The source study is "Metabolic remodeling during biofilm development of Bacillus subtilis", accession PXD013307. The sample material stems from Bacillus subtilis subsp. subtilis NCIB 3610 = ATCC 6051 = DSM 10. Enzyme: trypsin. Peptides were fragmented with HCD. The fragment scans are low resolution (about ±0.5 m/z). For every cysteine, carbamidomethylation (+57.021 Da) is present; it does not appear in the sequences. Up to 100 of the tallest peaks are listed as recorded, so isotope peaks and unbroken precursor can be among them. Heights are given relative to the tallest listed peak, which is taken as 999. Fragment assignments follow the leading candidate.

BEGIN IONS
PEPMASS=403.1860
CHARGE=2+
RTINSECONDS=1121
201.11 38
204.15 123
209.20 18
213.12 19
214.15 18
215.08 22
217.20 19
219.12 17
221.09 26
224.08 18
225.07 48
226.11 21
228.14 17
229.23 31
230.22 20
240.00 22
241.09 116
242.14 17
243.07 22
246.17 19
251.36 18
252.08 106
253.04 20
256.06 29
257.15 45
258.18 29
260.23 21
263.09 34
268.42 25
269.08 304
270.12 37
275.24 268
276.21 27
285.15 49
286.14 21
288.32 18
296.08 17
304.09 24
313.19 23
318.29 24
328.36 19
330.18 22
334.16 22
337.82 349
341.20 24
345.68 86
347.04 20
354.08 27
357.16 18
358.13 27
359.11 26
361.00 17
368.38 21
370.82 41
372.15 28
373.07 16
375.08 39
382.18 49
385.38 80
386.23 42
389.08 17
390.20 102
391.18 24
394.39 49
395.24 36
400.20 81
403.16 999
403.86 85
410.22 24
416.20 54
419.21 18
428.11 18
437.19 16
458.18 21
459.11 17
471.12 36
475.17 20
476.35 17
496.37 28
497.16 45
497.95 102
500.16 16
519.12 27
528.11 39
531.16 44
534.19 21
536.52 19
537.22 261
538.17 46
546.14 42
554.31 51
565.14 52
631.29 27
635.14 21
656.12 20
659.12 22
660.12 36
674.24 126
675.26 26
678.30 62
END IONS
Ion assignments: 204.15: y2, 241.09: a2, 257.15: y3-H2O, 269.08: b2, 275.24: y3, 337.82: y6^2, 372.15: y4-H2O, 390.20: y4, 391.18: y4 isotope, 394.39: parent-H2O^2, 416.20: b3, 531.16: b4, 537.22: y5, 538.17: y5 isotope, 674.24: y6, 675.26: y6 isotope
Shortlist:
1. MHFDAGK - 0.99
Mods: none | Elemental formula: C35H52N10O10S | Monoisotopic mass: 804.3589 Da | Precursor error: -1.8 ppm | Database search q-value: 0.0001 | Protein: Putative oligopeptide transport ATP-binding protein YkfD (ykfD, C0SP98) | Taxon: Bacillus subtilis | Residues whose order the peaks leave open: G6-K7